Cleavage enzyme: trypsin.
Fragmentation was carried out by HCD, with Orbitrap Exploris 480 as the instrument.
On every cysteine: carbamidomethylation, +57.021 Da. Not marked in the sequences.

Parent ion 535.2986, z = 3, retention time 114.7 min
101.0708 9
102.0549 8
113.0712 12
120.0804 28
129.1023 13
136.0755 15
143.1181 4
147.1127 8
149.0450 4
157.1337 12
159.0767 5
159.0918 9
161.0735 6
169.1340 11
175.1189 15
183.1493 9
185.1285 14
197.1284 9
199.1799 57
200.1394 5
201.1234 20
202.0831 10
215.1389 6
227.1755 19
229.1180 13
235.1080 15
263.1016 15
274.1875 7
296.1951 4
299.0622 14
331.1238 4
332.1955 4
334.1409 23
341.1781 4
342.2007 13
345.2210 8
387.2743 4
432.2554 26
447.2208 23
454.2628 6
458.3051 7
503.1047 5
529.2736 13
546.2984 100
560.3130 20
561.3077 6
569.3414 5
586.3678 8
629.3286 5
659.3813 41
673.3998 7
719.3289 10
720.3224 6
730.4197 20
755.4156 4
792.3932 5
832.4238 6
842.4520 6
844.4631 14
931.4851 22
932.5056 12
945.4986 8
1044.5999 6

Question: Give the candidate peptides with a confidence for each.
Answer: IIDFALSNALNSGIR [firm]

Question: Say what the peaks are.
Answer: 546.2984 y5; 199.1799 a2; 659.3813 y6; 120.0804 imm(F); 432.2554 y4; 447.2208 internal IDFA; 334.1409 internal DFA; 931.4851 y9; 201.1234 internal LS; 730.4197 y7; 560.3130 b5; 227.1755 b2; 175.1189 y1; 263.1016 internal DF; 235.1080 internal DF-CO; 185.1285 internal AL; 844.4631 y8; 342.2007 b3; 529.2736 y5-NH3; 229.1180 internal ID; 157.1337 internal AL-CO; 202.0831 internal SN; 945.4986 b9; 345.2210 y3; 673.3998 b6; 332.1955 internal FAL